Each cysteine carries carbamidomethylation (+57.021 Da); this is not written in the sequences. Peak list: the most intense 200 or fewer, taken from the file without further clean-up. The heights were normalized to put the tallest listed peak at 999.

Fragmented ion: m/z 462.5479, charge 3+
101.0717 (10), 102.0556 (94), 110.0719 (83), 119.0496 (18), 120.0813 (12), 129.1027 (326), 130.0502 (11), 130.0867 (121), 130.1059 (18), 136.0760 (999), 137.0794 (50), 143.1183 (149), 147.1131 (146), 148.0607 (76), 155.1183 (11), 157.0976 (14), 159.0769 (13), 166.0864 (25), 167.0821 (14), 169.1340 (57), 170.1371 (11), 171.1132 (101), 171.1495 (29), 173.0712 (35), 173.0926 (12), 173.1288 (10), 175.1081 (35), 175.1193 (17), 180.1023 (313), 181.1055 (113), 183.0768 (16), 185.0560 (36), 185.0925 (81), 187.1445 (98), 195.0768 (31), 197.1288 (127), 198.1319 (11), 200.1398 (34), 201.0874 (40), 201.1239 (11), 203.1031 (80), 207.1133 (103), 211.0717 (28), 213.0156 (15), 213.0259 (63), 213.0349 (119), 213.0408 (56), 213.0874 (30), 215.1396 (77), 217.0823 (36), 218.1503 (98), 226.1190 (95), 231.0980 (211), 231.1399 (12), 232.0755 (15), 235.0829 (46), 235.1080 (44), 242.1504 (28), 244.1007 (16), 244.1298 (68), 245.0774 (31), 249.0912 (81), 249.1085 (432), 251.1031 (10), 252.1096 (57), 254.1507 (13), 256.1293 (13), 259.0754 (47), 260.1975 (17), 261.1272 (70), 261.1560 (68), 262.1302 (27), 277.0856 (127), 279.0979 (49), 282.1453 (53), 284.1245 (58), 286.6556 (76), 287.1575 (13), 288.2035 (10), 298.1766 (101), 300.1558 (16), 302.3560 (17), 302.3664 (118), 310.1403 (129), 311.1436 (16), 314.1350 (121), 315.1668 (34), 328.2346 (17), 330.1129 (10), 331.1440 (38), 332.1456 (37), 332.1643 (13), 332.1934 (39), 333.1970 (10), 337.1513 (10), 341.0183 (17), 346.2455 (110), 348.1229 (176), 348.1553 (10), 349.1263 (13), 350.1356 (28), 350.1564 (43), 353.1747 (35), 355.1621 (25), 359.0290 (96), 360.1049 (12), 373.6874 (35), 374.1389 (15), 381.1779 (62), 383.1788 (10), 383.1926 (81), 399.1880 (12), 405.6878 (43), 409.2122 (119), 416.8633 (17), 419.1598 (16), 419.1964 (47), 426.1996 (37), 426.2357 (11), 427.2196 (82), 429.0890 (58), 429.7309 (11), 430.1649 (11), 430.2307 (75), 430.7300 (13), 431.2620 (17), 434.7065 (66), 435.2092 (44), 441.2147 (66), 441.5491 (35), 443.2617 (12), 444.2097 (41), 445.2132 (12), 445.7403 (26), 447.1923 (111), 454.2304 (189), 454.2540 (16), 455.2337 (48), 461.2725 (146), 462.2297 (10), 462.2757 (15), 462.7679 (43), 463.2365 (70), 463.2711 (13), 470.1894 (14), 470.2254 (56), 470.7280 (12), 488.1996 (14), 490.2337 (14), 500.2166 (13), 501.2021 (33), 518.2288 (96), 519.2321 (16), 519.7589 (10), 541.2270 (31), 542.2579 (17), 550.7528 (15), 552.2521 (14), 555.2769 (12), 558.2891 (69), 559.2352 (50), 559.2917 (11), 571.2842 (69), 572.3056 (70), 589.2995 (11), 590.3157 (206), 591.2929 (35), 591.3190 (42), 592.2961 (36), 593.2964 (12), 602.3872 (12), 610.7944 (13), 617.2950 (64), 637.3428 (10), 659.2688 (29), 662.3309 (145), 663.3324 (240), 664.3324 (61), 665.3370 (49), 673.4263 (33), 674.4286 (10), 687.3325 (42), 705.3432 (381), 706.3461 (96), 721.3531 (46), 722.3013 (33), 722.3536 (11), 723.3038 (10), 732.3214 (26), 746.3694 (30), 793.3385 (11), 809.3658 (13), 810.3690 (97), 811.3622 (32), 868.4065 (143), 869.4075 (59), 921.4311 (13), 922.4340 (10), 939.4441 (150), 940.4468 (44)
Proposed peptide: M[Oxidation]EAVAYDEDKAK (very high, 99%)
Mods: oxidation on M1
Formula: C58H92N14O23S
Calculated monoisotopic mass: 1384.6180 Da
Error: +2.8 ppm
Intensity explained: 44%
Bonds covered: 10 of 11
Precursor neutral mass: 1384.622 Da
Ion assignments: 136.0760 (Imm-Y), 705.3432 (y6), 129.1027 (y1-18), 590.3157 (y5), 454.2304 (b5-64), 348.1229 (b3), 939.4441 (y8), 147.1131 (y1), 868.4065 (y7), 277.0856 (b2), 130.0867 (y1-17), 447.1923 (b4), 346.2455 (y3), 218.1503 (y2), 518.2288 (b5), 706.3461 (y6 M+1), 102.0556 (Imm-E), 383.1926 (b4-64), 249.0912 (a2), 286.6556 (y5-18^2+), 572.3056 (y5-18), 434.7065 (y7^2+), 441.2147 (p-64^3+), 617.2950 (b6-64), 869.4075 (y7 M+1), 284.1245 (b3-64), 470.2254 (y8^2+), 282.1453 (int EAV-18), 137.0794 (Imm-Y M+1), 455.2337 (b5-64 M+1), 419.1964 (a4), 259.0754 (b2-18), 435.2092 (y7^2+ M+1), 940.4468 (y8 M+1), 687.3325 (y6-18), 591.3190 (y5 M+1), 444.2097 (int EDKA), 441.5491 (p-64^3+ M+1), 353.1747 (y6^2+), 315.1668 (int DKA), 200.1398 (y2-18), 213.0874 (b2-64), 350.1356 (int AYD), 242.1504 (int AVA), 732.3214 (b7-64), 130.1059 (y1-18 M+1), 328.2346 (y3-18), 300.1558 (int EAV), 519.2321 (b5 M+1), 488.1996 (int DEDK), 490.2337 (a5), 921.4311 (y8-18), 349.1263 (b3 M+1), 610.7944 (y11-18^2+), 500.2166 (b5-18), 287.1575 (y5-18^2+ M+1), 231.1399 (y4^2+), 470.7280 (y8^2+ M+1), 555.2769 (y10^2+), 360.1049 (int DED), 443.2617 (y4-18), 445.2132 (int EDKA M+1), 201.1239 (y2-17), 330.1129 (b3-18), 519.7589 (y9^2+), 922.4340 (y8-18 M+1)

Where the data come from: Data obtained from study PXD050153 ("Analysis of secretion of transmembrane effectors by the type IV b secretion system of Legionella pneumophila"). The material is from Legionella pneumophila. Proteins were cut into peptides with trypsin. Fragmentation was carried out by HCD, with Q Exactive as the instrument.